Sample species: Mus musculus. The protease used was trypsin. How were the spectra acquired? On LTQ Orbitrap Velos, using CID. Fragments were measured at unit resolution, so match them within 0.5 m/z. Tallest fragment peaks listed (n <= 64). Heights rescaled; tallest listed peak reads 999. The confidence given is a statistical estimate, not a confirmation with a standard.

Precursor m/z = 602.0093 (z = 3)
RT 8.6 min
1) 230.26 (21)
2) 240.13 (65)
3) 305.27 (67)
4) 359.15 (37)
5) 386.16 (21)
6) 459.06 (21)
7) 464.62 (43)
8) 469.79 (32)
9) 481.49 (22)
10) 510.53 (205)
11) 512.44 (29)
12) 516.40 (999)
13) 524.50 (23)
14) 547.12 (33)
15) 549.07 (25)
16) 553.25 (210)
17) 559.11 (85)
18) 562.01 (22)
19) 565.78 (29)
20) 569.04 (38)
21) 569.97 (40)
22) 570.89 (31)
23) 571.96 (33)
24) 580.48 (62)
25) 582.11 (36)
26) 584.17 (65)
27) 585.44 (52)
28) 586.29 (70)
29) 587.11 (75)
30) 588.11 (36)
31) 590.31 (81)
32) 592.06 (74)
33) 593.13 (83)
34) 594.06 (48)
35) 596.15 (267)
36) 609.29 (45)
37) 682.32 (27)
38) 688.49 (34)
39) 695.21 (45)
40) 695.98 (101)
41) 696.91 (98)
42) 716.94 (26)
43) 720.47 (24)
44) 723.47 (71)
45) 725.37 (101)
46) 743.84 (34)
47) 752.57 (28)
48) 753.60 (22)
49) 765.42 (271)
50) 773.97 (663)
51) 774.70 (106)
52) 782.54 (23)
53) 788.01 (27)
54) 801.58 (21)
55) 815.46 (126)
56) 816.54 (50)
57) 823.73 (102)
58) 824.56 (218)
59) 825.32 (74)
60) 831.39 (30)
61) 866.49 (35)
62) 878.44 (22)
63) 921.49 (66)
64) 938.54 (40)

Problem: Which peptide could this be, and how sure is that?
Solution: (ac)-SQPGPK(tmt)PAASPRPSR 0.99

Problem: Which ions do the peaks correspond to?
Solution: 240.13 = b_2-H2O+ | 359.15 = y_3+ | 469.79 = y_9++ | 516.40 = y_13+++ | 553.25 = b_9++ or y_14-H2O+++ | 559.11 = y_14+++ | 596.15 = prec-H2O+++ | 725.37 = y_12++ | 765.42 = y_13-NH3++ or y_13-H2O++ | 773.97 = y_13++ | 815.46 = b_14++ | 866.49 = b_6+ | 938.54 = y_9+